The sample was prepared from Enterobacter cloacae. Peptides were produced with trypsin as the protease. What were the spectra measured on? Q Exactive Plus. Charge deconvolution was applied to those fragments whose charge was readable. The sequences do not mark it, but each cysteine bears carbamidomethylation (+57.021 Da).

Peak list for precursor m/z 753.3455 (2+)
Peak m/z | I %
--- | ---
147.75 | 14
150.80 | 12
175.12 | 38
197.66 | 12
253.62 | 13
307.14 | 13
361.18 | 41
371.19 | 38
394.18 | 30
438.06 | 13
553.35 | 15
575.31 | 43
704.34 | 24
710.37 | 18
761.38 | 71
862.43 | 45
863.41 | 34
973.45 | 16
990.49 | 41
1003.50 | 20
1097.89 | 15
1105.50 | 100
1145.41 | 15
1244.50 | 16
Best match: ASNQDQTGETIGER (0.99)
Mods: none; Mass error: +0.7 ppm; Intensity explained: 34%; Backbone bonds with an ion: 5 of 13; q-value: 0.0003; Observed mass: 1504.676 Da; Stretches of unproven order: A1-D5, G8-I11, G12-E13
Fragment annotation: 175.12 -> y1; 361.18 -> y3; 761.38 -> y7; 862.43 -> y8; 990.49 -> y9